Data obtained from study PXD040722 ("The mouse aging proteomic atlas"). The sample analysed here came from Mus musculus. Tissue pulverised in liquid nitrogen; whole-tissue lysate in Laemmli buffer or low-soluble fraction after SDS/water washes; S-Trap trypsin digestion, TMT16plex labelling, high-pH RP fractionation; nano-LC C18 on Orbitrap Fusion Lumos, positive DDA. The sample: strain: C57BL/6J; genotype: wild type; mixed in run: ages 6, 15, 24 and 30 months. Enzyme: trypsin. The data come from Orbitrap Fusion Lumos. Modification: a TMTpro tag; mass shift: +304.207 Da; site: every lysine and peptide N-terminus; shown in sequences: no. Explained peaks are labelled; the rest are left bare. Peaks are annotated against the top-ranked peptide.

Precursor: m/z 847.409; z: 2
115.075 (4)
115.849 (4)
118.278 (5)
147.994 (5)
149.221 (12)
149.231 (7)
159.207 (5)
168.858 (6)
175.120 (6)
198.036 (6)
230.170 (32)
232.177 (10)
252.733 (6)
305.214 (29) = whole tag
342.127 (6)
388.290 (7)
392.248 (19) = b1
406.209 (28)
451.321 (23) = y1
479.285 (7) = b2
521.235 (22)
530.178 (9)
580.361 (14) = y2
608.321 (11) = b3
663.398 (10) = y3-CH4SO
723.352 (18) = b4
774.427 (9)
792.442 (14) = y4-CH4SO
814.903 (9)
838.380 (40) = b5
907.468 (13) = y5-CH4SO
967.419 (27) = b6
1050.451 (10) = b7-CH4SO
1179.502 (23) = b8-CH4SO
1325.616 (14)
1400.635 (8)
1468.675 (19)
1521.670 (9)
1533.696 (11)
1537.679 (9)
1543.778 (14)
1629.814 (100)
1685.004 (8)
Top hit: SSEDDEM[+15.9949]EK, probability 99%
Modified residues: oxidation on M7 | Molecular formula: C56[13C]14H114N12[15N]4O29S | Matched intensity: 40% | Cleavages seen: 8 of 8 | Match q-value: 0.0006 | Protein's organism: Mus musculus | Precursor neutral mass: 1692.803 Da | Order taken from the database: none